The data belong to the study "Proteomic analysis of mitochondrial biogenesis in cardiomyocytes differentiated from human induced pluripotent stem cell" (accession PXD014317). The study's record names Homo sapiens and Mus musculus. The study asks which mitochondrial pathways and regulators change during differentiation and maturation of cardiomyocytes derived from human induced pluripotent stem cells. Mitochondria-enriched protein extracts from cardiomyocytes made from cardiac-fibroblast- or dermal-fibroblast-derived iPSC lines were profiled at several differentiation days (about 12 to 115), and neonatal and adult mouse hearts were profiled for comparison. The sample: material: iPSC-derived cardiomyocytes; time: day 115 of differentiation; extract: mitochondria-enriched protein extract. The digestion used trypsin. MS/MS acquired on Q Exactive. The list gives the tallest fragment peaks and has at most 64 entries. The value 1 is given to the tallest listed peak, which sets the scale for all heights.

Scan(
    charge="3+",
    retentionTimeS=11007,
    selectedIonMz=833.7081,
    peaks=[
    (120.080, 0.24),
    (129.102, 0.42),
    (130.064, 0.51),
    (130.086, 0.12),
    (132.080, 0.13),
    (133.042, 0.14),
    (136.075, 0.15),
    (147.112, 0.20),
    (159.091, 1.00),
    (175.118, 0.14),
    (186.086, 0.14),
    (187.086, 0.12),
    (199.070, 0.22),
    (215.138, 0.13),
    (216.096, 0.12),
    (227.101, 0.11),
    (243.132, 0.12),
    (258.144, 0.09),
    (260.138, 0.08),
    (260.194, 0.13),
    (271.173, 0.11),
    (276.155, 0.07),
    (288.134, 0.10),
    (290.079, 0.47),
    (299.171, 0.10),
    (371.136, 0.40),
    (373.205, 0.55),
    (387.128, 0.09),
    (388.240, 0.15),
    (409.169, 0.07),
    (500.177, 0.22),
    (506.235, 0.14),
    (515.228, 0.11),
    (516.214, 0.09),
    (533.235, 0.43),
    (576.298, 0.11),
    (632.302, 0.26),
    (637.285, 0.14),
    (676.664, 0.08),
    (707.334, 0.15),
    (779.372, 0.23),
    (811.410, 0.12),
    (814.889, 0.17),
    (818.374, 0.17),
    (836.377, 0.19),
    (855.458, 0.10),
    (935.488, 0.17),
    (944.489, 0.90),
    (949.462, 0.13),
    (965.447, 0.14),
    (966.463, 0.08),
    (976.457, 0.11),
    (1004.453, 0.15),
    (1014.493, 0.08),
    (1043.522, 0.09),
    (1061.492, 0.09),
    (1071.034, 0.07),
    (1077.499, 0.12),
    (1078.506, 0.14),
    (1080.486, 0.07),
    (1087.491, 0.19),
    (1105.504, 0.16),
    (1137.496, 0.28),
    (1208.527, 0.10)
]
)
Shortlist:
1. DSFRPSAGWTWAGDWFVC[Carbamidomethyl]PEK - high
Calculated mass: 2498.1114 Da
Precursor mass error: -3.6 ppm
Bond coverage: 13 of 20
Precursor neutral mass: 2498.102 Da
Residues the ladder does not order: D1-R4, P5-G8, G13-D14
Peak assignments:
* 120.080 = F immonium
* 129.102 = y1-H2O
* 130.086 = y1-NH3
* 133.042 = C(cam) immonium
* 147.112 = y1
* 159.091 = W immonium
* 216.096 = internal SAG
* 227.101 = internal PE
* 258.144 = y2-H2O
* 260.138 = internal WT-CO
* 276.155 = y2
* 288.134 = internal WT
* 373.205 = y3
* 387.128 = internal C[Carbamidomethyl]PE
* 506.235 = b4
* 515.228 = y4-H2O
* 516.214 = y4-NH3
* 533.235 = y4
* 632.302 = y5
* 637.285 = b11-H2O²⁺
* 779.372 = y6
* 818.374 = b8
* 965.447 = y7
* 976.457 = a9
* 1004.453 = b9
* 1077.499 = a10
* 1078.506 = a10 13C
* 1087.491 = b10-H2O
* 1105.504 = b10
* 1137.496 = y9
* 1208.527 = y10